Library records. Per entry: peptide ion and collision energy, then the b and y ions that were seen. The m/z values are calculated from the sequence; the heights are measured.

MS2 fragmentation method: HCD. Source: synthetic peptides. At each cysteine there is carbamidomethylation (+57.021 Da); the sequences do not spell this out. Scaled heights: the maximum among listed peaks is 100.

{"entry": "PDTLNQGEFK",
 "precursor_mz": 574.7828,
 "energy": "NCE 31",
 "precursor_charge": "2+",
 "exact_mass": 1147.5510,
 "masses": [147.1128, 213.0870, 294.1812, 314.1347, 423.2238, 427.2187, 468.7429, 480.2453, 541.2617, 608.3038, 669.3203, 722.3468, 726.3417, 835.4308, 855.3843, 936.4785, 1002.4527, 1051.5055],
 "heights": [33, 100, 60, 72, 5, 11, 2, 36, 8, 22, 7, 76, 1, 41, 10, 81, 4, 83],
 "label": ["y1", "b2", "y2", "b3", "y3", "b4", "y8++", "y4", "b5", "y5", "b6", "y6", "b7", "y7", "b8", "y8", "b9", "y9"]}

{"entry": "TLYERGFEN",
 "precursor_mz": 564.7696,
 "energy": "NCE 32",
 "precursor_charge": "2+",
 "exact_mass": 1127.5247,
 "masses": [133.0608, 215.1390, 262.1034, 457.7038, 622.2944, 663.3461, 720.3675, 751.3369, 867.4359, 914.4003, 996.4785, 1027.4844],
 "heights": [15, 19, 1, 1, 6, 2, 2, 16, 7, 100, 12, 5],
 "label": ["y1", "b2", "y2", "y7++", "y5", "b5", "b6", "y6", "b7", "y7", "b8", "y8"]}

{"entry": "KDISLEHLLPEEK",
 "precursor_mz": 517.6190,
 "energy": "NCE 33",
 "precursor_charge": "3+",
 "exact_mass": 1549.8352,
 "masses": [147.1128, 244.1292, 276.1554, 357.2133, 405.1980, 412.2191, 433.2425, 444.2453, 468.7611, 497.7638, 502.2508, 525.3031, 554.3058, 557.3293, 573.8295, 597.8219, 615.3348, 638.3508, 654.3639, 686.3719, 702.8721, 711.8774, 728.4189, 823.4308, 865.4778, 936.5149, 994.5204, 1049.5990, 1107.6045, 1194.6365],
 "heights": [26, 7, 38, 4, 6, 46, 19, 1, 21, 3, 100, 10, 7, 5, 1, 23, 44, 4, 14, 22, 4, 31, 28, 22, 14, 8, 9, 13, 3, 7],
 "label": ["y1", "b2", "y2", "b3", "y3", "b7++", "y7++", "b4", "b8++", "y8++", "y4", "b9++", "y9++", "b5", "b10++", "y10++", "y5", "b11++", "y11++", "b6", "b12++", "y12++", "y6", "b7", "y7", "b8", "y8", "b9", "y9", "y10"]}

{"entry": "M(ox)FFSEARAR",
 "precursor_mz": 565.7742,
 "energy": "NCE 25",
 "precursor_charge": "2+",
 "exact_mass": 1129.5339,
 "masses": [175.1190, 237.1508, 246.1561, 295.1111, 418.7223, 442.1795, 473.2943, 492.2565, 602.3369, 658.2542, 689.3689, 836.4373, 956.4294, 983.5057],
 "heights": [100, 8, 25, 69, 37, 81, 74, 22, 11, 11, 38, 38, 43, 15],
 "label": ["y1", "y4++", "y2", "b2", "y7++", "b3", "y4", "y8++", "y5", "b5", "y6", "y7", "b8", "y8"]}

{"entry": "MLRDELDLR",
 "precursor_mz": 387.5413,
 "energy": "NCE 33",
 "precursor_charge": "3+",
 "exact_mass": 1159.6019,
 "masses": [175.1190, 201.1201, 245.1318, 288.2030, 403.2299, 458.7460, 515.2880, 516.2599, 516.3140, 645.3025, 760.3835],
 "heights": [28, 18, 2, 100, 18, 5, 22, 3, 3, 11, 4],
 "label": ["y1", "b3++", "b2", "y2", "y3", "y7++", "y8++", "b4", "y4", "b5", "y6"]}

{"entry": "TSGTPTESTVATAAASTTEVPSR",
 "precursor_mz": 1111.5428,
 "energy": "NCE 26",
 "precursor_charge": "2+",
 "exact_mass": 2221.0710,
 "masses": [175.1190, 189.0870, 246.1084, 262.1510, 347.1561, 359.2037, 444.2089, 458.2722, 545.2566, 587.3148, 674.2991, 688.3624, 761.3312, 789.4101, 862.3788, 876.4421, 938.4683, 947.4792, 961.4473, 988.9922, 1017.5029, 1018.5164, 1032.4844, 1089.5535, 1133.5321, 1190.6012, 1204.5692, 1261.6383, 1275.6063, 1346.6434, 1360.7067, 1433.6754, 1461.7544, 1548.7864, 1677.8290, 1764.8134, 1778.8767, 1863.8818, 1875.9294],
 "heights": [3, 3, 2, 2, 14, 100, 1, 23, 3, 7, 8, 11, 5, 11, 5, 34, 58, 35, 12, 4, 3, 47, 10, 38, 6, 45, 5, 72, 5, 5, 21, 2, 16, 22, 6, 2, 2, 7, 11],
 "label": ["y1", "b2", "b3", "y2", "b4", "y3", "b5", "y4", "b6", "y5", "b7", "y6", "b8", "y7", "b9", "y8", "y19++", "y9", "b10", "y20++", "y21++", "y10", "b11", "y11", "b12", "y12", "b13", "y13", "b14", "b15", "y14", "b16", "y15", "y16", "y17", "b19", "y18", "b20", "y19"]}

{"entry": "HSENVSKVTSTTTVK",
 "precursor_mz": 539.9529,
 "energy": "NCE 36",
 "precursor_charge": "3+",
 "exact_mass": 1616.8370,
 "masses": [147.1128, 225.0982, 246.1812, 284.1297, 347.2289, 354.1408, 441.2274, 448.2766, 468.1837, 491.7513, 526.3033, 535.2673, 549.3243, 567.2521, 636.3563, 654.2842, 697.3803, 737.4039, 740.8963, 782.3792, 836.4724, 881.4476, 964.5673, 1051.5994],
 "heights": [39, 41, 18, 2, 17, 11, 14, 12, 57, 6, 2, 2, 13, 74, 27, 48, 2, 100, 10, 19, 56, 2, 12, 13],
 "label": ["y1", "b2", "y2", "b5++", "y3", "b3", "b8++", "y4", "b4", "b9++", "y10++", "b10++", "y5", "b5", "y6", "b6", "y13++", "y7", "y14++", "b7", "y8", "b8", "y9", "y10"]}